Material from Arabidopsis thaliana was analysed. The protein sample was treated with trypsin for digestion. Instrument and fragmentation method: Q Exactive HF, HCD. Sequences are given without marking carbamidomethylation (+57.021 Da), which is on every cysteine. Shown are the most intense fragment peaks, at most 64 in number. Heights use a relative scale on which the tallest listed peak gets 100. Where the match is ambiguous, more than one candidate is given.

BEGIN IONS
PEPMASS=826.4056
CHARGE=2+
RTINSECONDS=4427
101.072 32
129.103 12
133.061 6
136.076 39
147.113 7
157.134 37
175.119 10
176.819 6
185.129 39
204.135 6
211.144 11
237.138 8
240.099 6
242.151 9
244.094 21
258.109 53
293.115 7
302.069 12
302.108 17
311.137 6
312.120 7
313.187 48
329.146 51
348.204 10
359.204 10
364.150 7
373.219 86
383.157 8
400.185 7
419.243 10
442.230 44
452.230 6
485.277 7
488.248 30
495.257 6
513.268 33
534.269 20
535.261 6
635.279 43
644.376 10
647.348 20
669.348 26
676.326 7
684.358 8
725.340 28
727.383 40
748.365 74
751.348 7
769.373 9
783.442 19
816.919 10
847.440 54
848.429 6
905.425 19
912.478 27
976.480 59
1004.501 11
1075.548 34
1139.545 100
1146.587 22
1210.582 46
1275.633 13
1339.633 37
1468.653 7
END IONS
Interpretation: AIQEAYEVLM[+15.9949]DPTR
ID confidence: 99%
Also possible: nothing close
Mods: oxidation on M10
Error: +2.6 ppm
Matched intensity: 74%
Backbone bonds with an ion: 11 of 13
Precursor neutral mass: 1650.797 Da
Order taken from the database: A1-I2, P12-T13
Peak assignments: 101.072: imm. Q, 136.076: imm. Y, 157.134: a2, 175.119: y1, 185.129: b2, 240.099: int. QE-H2O, 242.151: int. IQ, 258.109: int. QE, 293.115: int. YE, 311.137: int. QEA-H2O, 313.187: b3, 329.146: int. QEA, 364.150: int. EAY, 373.219: y3, 442.230: b4, 488.248: y4, 495.257: b5-H2O, 513.268: b5, 635.279: y5, 676.326: b6, 725.340: y12-H2O²⁺, 748.365: y6, 783.442: y7-CH4SO, 847.440: y7, 912.478: y8-CH4SO, 976.480: y8, 1075.548: y9-CH4SO, 1139.545: y9, 1146.587: y10-CH4SO, 1210.582: y10, 1339.633: y11